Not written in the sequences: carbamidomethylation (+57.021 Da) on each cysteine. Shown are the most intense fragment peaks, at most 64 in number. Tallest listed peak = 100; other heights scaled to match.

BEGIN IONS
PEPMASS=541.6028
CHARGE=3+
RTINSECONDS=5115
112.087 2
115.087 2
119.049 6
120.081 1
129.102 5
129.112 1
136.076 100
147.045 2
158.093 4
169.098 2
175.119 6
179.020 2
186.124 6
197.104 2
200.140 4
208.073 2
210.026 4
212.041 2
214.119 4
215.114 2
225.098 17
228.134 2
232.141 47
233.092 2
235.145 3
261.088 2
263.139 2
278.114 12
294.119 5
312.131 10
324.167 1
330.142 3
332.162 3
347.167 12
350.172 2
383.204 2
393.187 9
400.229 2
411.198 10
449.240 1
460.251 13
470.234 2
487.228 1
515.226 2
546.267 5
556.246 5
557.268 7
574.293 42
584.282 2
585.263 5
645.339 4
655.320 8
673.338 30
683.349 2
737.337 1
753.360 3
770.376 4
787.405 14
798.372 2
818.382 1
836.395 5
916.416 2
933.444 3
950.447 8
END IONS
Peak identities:
- y1 +R, 175.119
- y2 +G, 232.141
- y3 +D, 347.167
- y4 +L, 460.251
- y5 +N, 574.293
- y7 +NV, 787.405
- b2 +SH, 225.098
- b3 +S, 312.131
- b4 +V, 411.198
- b7 +YVY, 836.395
- y1-NH3, 158.093
- y2-NH3, 215.114
- y3-NH3, 330.142
- y5-NH3, 557.268
- y7-NH3, 770.376
- y8-NH3, 933.444
- b3-H2O, 294.119
- b4-H2O, 393.187
- b5-H2O, 556.246
- b6-H2O, 655.320
- b7-H2O, 818.382
- a2, 197.104
- a4, 383.204
- internal NV-CO, 186.124
- internal NL-CO, 200.140
- internal NV, 214.119
- internal NL, 228.134
- internal VY-CO, 235.145
- internal VY, 263.139
- internal YN, 278.114
- internal HSV, 324.167
- internal SVY-H2O, 332.162
- internal SVY, 350.172
- internal SVYV, 449.240
- internal HSVY, 487.228
- Imm-R-NH3, 112.087
- Imm-R, 129.112
- Imm-Y, 136.076
ID: SHSVYVYNVNLDGR [0.99]
PTMs: none
Elemental formula: C71H107N21O23
Monoisotopic mass: 1621.7849 Da
Mass error: +1.0 ppm
Explained intensity: 79%
Bonds covered: 9 of 13
Protein: Uncharacterized protein (LtaPh_0805500, A0A640KEM1)

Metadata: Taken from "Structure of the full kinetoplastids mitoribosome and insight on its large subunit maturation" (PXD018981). Species in the dataset: Leishmania tarentolae and Trypanosoma cruzi cruzi. Cleaved with trypsin. The instrument was Q Exactive.